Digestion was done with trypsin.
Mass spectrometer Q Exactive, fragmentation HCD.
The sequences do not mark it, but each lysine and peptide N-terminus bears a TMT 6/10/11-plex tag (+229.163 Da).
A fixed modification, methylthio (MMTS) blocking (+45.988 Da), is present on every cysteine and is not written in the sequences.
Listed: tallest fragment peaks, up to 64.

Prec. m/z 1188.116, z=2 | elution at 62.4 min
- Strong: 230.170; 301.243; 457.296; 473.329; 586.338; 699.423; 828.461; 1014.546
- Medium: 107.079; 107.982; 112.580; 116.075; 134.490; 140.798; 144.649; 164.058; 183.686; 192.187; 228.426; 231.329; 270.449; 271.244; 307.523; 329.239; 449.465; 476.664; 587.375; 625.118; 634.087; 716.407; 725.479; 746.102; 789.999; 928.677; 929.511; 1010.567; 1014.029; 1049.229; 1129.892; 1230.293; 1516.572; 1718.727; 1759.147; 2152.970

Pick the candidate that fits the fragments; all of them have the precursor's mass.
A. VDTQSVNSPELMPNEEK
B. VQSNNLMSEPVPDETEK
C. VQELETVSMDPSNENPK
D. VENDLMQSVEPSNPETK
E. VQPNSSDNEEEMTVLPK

C - VQELETVSMDPSNENPK. b and y ions matched: 1 for A, 2 for B, 10 for C, 1 for D and 3 for E.

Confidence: high, 99%
Ion assignments: y2 (473.329) | y3 (587.375) | y4 (716.407) | y7 (1014.546) | b1 (329.239) | b2 (457.296) | b3 (586.338) | b4 (699.423) | b5 (828.461) | b6 (929.511) | b7-H2O (1010.567) | a1 (301.243) | tag ion (230.170)